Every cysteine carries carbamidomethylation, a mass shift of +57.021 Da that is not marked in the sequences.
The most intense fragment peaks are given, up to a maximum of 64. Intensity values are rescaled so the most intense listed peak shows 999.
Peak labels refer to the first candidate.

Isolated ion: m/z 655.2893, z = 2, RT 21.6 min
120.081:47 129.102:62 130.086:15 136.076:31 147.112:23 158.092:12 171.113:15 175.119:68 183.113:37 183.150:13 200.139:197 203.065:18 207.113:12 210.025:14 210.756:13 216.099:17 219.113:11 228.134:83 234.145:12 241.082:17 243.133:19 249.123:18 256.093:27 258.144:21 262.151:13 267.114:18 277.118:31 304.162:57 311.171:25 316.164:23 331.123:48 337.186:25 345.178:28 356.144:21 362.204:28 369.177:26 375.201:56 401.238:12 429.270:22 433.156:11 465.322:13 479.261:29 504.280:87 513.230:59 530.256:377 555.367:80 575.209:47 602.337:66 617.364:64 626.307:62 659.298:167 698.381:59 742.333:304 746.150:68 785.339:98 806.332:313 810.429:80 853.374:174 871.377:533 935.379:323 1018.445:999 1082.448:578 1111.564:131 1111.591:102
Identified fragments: y1 (175.119); y2 (304.162); y4 (530.256); y5 (659.298); y6 (806.332); y7 (935.379); y8 (1082.448); b2 (228.134); b3 (375.201); y1-NH3 (158.092); y4-NH3 (513.230); y6-CH4SO (742.333); y7-CH4SO (871.377); y8-CH4SO (1018.445); a2 (200.139); int(EPE) (356.144); imm F (120.081)
Best hit: NLFEM[+15.9949]EPEER
Est. probability: 99%
Modifications: oxidation on M5
Chemical formula: C55H84N14O21S
Intensity explained: 69%
Backbone bonds with an ion: 7 of 9
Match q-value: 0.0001
Protein: Uncharacterized protein (CHLRE_07g339700v5, A8ITJ3)
Protein's organism: Chlamydomonas reinhardtii
Order not shown by the fragments: N1-L2, P7-E8

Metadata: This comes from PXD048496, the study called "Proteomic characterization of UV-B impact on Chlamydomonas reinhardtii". Organism: Chlamydomonas reinhardtii. Protease: trypsin. Which instrument? Q Exactive HF.